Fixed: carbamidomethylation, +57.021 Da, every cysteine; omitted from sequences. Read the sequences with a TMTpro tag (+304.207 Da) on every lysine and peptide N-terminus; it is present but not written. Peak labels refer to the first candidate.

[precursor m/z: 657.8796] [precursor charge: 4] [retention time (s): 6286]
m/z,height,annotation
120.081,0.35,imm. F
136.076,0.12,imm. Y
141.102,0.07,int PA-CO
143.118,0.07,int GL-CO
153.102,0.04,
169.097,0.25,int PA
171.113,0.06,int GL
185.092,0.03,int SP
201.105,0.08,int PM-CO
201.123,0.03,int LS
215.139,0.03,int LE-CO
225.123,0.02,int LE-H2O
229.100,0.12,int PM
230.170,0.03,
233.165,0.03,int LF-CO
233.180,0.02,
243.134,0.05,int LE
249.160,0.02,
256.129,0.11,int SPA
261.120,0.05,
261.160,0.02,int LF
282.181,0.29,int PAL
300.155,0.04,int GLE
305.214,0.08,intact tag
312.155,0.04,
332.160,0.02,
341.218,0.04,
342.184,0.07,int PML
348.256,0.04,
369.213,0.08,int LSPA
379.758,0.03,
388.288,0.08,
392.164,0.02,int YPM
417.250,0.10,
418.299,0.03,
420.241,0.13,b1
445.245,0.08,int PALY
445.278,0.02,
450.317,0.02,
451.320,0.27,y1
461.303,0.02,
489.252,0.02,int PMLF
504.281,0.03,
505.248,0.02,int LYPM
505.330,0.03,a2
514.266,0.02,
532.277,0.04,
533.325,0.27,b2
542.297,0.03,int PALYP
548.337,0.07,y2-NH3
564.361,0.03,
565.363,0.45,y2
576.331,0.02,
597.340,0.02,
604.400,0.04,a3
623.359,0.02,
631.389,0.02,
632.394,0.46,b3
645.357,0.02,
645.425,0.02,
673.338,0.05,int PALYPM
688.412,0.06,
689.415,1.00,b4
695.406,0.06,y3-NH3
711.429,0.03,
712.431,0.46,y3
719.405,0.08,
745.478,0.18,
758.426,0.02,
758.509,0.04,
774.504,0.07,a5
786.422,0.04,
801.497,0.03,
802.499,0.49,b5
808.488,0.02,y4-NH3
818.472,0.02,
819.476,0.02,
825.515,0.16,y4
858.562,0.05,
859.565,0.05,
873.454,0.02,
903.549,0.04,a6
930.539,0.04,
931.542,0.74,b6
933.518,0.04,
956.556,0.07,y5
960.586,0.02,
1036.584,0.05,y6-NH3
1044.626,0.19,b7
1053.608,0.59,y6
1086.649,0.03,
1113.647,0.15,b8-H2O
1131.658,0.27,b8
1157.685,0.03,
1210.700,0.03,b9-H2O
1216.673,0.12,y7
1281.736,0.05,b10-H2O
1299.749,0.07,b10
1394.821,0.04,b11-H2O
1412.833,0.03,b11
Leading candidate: DLVGLELSPALYPMLFNK (high)
Formula: C111[13C]14H200N22[15N]4O32S; Calculated monoisotopic mass: 2627.4894 Da; Bonds covered: 16 of 17; Source protein: Neurofibromin (Nf1, P97526); Residues: 921-938; Stretches of unproven order: P9-A10

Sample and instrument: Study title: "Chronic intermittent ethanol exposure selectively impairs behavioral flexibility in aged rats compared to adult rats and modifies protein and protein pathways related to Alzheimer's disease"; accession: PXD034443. Sample organism: Rattus norvegicus. Experimental condition: material: hippocampus; time: aged (70 weeks old at start); tmt mix: ethanol gavage and water gavage rats; fraction: 16. The enzyme used for digestion was trypsin. Instrument used: Q Exactive HF.